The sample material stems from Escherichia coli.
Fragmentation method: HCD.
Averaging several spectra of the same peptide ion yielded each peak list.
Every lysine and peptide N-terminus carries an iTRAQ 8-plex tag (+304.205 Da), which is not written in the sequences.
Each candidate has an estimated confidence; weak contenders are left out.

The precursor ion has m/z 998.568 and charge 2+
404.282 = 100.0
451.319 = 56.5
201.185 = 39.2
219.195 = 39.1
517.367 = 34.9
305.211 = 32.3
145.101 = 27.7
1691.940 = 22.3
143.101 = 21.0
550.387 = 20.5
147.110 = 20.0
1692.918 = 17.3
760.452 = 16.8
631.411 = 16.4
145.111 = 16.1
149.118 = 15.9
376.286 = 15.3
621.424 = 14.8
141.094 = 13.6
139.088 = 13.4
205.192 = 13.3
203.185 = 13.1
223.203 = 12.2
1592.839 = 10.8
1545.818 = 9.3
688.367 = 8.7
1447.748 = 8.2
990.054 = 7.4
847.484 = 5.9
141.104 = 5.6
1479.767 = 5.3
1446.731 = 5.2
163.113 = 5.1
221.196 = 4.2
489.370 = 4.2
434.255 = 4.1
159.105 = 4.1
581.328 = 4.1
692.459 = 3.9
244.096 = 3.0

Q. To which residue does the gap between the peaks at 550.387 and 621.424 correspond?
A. Spacing 71.037 -> alanine (A), residue mass 71.037.

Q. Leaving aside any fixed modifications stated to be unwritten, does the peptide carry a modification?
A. None.

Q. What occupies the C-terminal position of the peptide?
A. K (lysine).

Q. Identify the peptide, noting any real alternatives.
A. VINESTNQNAAVK, probability 0.99

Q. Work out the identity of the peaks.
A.
y1	451.319
y2	550.387
y3	621.424
y4	692.459
y11	1479.767
b1	404.282
b2	517.367
b3	631.411
b4	760.452
b5	847.484
b12	1545.818
a1	376.286
a2	489.370
p-NH3(2+)	990.054
int(NE)	244.096
intact tag	305.211